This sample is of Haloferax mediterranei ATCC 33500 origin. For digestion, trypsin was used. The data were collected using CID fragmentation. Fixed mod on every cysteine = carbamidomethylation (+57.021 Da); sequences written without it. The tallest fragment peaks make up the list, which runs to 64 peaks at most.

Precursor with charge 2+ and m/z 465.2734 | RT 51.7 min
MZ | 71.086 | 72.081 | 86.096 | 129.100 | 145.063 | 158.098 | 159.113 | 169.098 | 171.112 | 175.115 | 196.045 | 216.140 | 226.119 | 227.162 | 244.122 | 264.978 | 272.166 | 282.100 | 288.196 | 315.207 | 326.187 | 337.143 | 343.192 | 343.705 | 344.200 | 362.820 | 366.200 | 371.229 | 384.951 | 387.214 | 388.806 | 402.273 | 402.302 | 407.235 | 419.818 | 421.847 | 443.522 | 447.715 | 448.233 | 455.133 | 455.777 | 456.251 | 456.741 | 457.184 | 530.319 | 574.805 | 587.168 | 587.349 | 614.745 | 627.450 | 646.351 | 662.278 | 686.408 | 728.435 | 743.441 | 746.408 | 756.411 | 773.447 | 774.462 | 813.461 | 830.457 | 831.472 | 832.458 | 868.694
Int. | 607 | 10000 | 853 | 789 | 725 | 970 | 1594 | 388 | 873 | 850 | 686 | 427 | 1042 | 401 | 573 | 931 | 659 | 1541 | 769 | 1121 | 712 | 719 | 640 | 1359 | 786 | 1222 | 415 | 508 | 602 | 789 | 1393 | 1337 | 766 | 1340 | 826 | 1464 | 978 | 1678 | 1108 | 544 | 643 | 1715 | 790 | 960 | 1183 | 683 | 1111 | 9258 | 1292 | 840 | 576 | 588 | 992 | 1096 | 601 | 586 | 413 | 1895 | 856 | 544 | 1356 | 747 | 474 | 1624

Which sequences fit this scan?
VGSVGELLR
Certainty: 0.99
Alternatives: none found

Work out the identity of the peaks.
72.081 [imm. V]; 86.096 [imm. L/I]; 129.100 [a2]; 175.115 [y1]; 226.119 [b3-H2O]; 244.122 [b3]; 288.196 [y2]; 343.192 [b4]; 343.705 [y6 2+]; 530.319 [y4]; 587.349 [y5]; 686.408 [y6]; 756.411 [y7-NH3]; 773.447 [y7]; 830.457 [y8]